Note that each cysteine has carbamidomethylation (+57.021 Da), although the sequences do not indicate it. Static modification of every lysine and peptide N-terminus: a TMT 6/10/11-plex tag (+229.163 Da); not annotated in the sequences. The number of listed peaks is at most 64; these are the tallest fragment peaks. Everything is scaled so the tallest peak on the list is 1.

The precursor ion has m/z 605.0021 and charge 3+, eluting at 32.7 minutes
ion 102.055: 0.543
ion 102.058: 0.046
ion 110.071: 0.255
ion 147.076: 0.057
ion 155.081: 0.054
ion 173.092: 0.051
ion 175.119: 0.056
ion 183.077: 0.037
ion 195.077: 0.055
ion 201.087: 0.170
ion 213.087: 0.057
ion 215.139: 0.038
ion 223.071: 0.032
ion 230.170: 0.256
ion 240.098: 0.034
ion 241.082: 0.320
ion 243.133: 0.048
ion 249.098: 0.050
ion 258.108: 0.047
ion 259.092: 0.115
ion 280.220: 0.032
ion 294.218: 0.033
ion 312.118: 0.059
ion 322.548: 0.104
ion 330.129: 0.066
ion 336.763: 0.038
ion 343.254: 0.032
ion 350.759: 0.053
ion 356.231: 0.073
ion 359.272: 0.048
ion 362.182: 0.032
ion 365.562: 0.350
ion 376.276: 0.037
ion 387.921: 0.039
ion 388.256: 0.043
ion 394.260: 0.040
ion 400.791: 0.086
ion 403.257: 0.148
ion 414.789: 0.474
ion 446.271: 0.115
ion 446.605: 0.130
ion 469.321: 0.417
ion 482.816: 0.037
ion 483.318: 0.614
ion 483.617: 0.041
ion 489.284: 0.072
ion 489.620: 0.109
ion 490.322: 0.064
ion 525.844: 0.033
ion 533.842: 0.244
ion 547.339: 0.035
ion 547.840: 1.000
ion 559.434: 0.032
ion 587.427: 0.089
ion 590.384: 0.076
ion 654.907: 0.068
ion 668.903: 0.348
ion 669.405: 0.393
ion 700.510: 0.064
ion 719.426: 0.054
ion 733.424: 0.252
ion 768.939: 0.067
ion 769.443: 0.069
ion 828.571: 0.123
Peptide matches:
#1 KIQHELEEAEE	weak
#2 KLQHELEEAEE	weak
Annotation for the leading candidate:
547.840: b5^2
483.318: b4^2
102.055: imm(E)
414.789: b3^2
669.405: b7^2 iso1
668.903: b7^2
230.170: cleaved tag
110.071: imm(H)
733.424: b8^2
201.087: int. EA
828.571: b3
259.092: y2-18
587.427: b1
769.443: b9^2 iso1
768.939: b9^2
330.129: y3-18
700.510: b2
350.759: b2^2
173.092: int. EA-28
243.133: int. EL
215.139: int. EL-28
183.077: int. EA-18
294.218: b1^2
559.434: a1

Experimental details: Derived from Mus musculus. Proteins were proteolysed with trypsin. Acquired on Q Exactive with HCD.